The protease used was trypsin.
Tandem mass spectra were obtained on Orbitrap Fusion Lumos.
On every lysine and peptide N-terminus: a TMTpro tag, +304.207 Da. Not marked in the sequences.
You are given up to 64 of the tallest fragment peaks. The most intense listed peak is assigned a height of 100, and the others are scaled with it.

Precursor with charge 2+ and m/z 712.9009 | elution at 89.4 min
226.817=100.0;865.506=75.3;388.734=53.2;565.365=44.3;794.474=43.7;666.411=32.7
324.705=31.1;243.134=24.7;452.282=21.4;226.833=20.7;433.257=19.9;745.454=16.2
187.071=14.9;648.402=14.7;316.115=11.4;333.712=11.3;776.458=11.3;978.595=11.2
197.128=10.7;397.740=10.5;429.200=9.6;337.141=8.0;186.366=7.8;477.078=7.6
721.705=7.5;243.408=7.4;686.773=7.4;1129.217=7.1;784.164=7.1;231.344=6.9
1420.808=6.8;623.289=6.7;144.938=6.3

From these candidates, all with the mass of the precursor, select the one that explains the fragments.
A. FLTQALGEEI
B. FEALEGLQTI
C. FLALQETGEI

Select A (FLTQALGEEI).

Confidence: almost certain, 99%
Annotation: 865.506 -> b5+; 565.365 -> b2+; 794.474 -> b4+; 666.411 -> b3+; 243.134 -> y2-H2O+; 452.282 -> b1+; 187.071 -> int(GE); 648.402 -> b3-H2O+; 316.115 -> int(GEE); 776.458 -> b4-H2O+; 978.595 -> b6+; 429.200 -> y4-H2O+